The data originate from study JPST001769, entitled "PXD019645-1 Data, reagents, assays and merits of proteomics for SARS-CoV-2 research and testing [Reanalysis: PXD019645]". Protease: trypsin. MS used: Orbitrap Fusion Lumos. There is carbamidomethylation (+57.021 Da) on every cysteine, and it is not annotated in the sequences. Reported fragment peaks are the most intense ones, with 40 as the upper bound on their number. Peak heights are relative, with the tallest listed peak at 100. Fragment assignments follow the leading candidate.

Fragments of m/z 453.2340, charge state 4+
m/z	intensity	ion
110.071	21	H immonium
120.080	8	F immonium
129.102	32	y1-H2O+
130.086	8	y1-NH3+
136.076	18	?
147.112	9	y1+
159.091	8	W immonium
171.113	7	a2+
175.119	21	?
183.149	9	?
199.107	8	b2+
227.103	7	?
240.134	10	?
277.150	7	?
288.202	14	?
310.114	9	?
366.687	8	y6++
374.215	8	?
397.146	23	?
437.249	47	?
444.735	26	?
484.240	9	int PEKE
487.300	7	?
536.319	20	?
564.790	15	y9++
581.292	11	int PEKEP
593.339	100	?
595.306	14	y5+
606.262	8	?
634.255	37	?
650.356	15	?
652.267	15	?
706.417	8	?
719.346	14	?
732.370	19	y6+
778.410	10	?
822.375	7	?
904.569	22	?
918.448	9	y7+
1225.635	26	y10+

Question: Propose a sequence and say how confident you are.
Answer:
* TPEKEPPLWHAEFTK (99%)

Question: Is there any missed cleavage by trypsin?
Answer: Missed cleavage count: 1; located after K4.